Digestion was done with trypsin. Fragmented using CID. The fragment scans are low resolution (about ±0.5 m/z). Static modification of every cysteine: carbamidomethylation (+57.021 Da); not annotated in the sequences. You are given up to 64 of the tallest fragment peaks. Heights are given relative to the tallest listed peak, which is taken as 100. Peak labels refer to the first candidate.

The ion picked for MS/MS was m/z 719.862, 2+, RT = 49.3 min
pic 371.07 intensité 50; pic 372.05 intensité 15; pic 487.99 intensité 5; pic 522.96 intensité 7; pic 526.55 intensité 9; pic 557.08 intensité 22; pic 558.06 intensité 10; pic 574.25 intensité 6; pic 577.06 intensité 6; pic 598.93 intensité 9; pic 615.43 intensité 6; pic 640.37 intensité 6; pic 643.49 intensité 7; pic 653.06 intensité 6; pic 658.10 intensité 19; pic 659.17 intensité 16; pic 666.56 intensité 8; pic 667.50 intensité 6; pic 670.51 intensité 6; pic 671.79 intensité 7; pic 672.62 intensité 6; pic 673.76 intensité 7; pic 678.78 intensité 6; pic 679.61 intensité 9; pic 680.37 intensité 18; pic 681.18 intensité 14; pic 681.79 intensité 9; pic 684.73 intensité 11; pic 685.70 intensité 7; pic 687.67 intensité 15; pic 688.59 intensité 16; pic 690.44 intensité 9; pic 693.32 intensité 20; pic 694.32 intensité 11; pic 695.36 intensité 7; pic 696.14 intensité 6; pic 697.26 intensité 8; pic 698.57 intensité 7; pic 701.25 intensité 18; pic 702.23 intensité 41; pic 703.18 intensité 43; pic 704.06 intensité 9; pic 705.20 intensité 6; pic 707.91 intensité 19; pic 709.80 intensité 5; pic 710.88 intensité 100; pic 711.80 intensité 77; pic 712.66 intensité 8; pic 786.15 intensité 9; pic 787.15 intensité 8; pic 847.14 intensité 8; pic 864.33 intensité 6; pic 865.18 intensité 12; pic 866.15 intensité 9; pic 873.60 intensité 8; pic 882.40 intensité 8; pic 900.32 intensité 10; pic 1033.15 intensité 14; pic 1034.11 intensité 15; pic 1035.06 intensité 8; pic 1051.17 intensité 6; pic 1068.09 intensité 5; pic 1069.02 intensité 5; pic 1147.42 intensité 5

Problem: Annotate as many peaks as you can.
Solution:
mz,ion
371.07,y3
557.08,y4
658.10,y5
786.15,y6
574.25,y9++
653.06,b5
522.96,b4-NH3
864.33,b7-H2O
865.18,b7-NH3
1051.17,b8-NH3
882.40,b7 or y7-NH3
710.88,p-H2O++
372.05,y3 M+1
558.06,y4 M+1

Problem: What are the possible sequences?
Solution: QYTM(+15.99)LQTWPVR
Confidence: 95%

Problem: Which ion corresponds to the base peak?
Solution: Peak m/z 710.88 -> p-H2O++: the whole peptide after loss of water.

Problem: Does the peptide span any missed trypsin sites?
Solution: Zero.